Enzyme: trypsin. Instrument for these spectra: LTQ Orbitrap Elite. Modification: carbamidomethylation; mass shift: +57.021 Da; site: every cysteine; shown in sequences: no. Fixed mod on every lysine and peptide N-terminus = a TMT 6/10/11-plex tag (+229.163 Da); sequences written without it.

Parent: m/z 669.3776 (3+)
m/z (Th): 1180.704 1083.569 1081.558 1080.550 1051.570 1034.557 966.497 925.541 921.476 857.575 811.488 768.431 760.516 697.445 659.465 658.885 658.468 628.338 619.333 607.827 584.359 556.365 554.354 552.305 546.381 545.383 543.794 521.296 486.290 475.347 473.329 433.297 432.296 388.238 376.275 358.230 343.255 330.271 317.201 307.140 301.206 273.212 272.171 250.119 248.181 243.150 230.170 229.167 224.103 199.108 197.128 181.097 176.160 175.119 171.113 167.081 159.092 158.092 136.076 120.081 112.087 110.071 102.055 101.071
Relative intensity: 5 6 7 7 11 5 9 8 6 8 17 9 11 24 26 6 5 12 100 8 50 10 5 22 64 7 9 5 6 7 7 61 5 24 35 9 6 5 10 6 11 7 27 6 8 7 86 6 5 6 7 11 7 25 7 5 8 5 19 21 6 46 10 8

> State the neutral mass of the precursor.
With 1.00728 as the proton mass, (m/z − 1.00728) × 3 = 2005.111 Da.

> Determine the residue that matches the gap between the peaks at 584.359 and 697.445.
Gap of 113.086 observed, consistent with residue mass 113.084 for leucine or isoleucine (L/I).

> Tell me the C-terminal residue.
K, that is, lysine.

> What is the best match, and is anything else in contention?
  SAPVINNGS(+79.97)PTILGK (confidence 99%)

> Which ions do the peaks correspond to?
230.170 intact tag
317.201 b1
376.275 y1
388.238 b2
433.297 y2
546.381 y3
556.365 a4
584.359 b4
659.465 y4
697.445 b5
760.516 y5
811.488 b6
1051.570 b9-H3PO4

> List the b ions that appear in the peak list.
b1, b2, b4, b5 and b6.

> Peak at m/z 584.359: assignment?
Ion: b4. m/z: 584.359. Corresponds to the first 4 residues (SAPV), charge 1+.

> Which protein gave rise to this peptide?
Metastasis-associated protein MTA1 (Mta1, Q62599), residues 568 to 582.

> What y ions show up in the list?
y1, y2, y3, y4 and y5.